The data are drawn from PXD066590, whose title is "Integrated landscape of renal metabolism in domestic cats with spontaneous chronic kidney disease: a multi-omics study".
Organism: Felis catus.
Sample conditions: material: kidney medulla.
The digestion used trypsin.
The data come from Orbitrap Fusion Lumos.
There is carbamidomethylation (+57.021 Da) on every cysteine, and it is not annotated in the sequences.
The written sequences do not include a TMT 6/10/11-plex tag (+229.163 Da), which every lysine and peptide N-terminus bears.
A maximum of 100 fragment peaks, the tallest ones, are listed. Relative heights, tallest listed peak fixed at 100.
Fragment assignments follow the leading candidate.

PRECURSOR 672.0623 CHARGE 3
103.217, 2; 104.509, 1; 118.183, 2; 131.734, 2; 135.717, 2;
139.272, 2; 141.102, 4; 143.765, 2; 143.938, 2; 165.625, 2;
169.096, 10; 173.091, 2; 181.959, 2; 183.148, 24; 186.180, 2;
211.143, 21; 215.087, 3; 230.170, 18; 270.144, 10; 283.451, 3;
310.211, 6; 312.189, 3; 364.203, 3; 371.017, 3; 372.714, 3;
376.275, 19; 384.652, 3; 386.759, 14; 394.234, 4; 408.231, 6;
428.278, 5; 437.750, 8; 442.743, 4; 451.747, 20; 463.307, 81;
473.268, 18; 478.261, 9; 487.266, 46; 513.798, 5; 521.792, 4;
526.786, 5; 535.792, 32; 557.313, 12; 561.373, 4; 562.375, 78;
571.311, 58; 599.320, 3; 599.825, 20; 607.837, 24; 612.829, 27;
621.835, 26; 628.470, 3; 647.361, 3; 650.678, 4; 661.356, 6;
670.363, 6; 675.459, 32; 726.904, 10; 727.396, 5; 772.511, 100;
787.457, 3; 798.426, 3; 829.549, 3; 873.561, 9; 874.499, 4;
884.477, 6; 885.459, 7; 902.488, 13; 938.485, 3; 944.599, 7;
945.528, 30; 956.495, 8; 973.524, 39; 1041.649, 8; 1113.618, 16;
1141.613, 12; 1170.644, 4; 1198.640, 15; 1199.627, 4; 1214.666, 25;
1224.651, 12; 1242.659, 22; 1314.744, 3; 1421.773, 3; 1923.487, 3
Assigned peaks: 376.275 (y1 +K); 463.307 (y2 +S); 562.375 (y3 +V); 675.459 (y4 +L); 772.511 (y5 +P); 386.759 (y5 2+); 873.561 (y6 +T); 944.599 (y7 +A); 1041.649 (y8 +P); 372.714 (b4 2+); 408.231 (b5 2+ +A); 902.488 (b6 +S); 451.747 (b6 2+); 973.524 (b7 +A); 487.266 (b7 2+); 535.792 (b8 2+ +P); 1141.613 (b9 +A); 571.311 (b9 2+); 1242.659 (b10 +T); 621.835 (b10 2+); 670.363 (b11 2+ +P); 726.904 (b12 2+ +L); 428.278 (y6-H2O 2+); 727.396 (b4-NH3); 364.203 (b4-NH3 2+); 798.426 (b5-NH3); 884.477 (b6-H2O); 885.459 (b6-NH3); 442.743 (b6-H2O 2+); 956.495 (b7-NH3); 478.261 (b7-H2O 2+); 526.786 (b8-H2O 2+); 1224.651 (b10-H2O); 612.829 (b10-H2O 2+); 661.356 (b11-H2O 2+); 945.528 (a7); 1113.618 (a9); 1214.666 (a10); 141.102 (internal AP-CO); 169.096 (internal AP); 173.091 (internal TA); 183.148 (internal PL-CO); 211.143 (internal PL); 270.144 (internal PAT); 310.211 (internal PLV); 312.189 (internal TPL); 230.170 (intact tag)
First choice: REQTASAPATPLVSK (99%)
Modified residues: only the fixed ones; Theoretical neutral mass: 2013.1624 Da; Matched intensity: 83%; Bond coverage: 11 of 14; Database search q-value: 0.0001; From protein: Cordon-bleu ubiquitin-like domain-containing protein (COBLL1, A0ABI7ZK83); Position in protein: 340-354; Taxon: Felis catus; Precursor neutral mass: 2013.165 Da; Stretches of unproven order: R1-T4